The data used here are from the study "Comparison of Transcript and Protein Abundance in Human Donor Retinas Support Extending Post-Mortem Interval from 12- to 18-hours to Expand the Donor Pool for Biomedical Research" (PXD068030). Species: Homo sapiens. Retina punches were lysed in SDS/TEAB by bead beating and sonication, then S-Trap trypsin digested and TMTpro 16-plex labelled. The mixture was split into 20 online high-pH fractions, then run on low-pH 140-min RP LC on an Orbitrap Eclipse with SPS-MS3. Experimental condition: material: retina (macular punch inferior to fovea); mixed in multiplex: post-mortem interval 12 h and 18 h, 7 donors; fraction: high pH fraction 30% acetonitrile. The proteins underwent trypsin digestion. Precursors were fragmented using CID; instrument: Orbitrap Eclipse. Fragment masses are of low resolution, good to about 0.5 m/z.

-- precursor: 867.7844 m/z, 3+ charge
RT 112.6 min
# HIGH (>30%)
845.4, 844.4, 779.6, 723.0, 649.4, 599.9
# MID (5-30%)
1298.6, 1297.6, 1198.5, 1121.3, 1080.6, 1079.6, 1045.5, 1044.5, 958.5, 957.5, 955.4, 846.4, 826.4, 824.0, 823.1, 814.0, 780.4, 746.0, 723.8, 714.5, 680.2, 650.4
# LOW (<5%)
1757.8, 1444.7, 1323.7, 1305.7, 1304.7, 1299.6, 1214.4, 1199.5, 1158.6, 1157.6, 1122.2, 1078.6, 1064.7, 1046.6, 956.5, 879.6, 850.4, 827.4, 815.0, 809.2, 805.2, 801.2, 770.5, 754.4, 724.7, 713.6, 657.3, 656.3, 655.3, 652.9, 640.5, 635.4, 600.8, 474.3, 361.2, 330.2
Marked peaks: 361.2: y3 +N(deam)AR, 474.3: y4 +L, 844.4: y7 +PC(cam)I, 957.5: y8 +L, 1044.5: y9 +S, 1157.6: y10 +L, 1304.7: y11 +F, 652.9: y11²⁺, 656.3: b3 +(tmtpro)-GMY, 955.4: b6 +GIE, 1198.5: b8 +NE, 599.9: b8²⁺, 1297.6: b9 +V, 649.4: b9²⁺, 1444.7: b10 +F, 723.0: b10²⁺, 779.6: b11²⁺ +L, 823.1: b12²⁺ +S, 1757.8: b13 +L, 1064.7: b16²⁺ +PC(cam)I, 770.5: b11-H2O²⁺, 814.0: b12-H2O²⁺, 845.4: y7 13C, 956.5: b6 13C, 958.5: y8 13C, 1045.5: y9 13C, 1158.6: y10 13C, 1199.5: b8 13C, 1298.6: b9 13C, 1305.7: y11 13C
Sequences that fit:
* (tmtpro)-GMYGIENEVFLSLPC(cam)ILN(deam)AR (good, 95%)
PTMs: a TMTpro tag on the N-terminus, carbamidomethylation on C15 and deamidation on N18
Elemental formula: C110[13C]7H186N26[15N]2O34S2
Mass error: +0.4 ppm
Intensity explained: 79%
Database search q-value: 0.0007
Source protein: L-lactate dehydrogenase B chain (LDHB, P07195)
Observed mass: 2600.331 Da
Stretches of unproven order: G1-Y3, G4-E6, N7-E8, P14-I16, N18-R20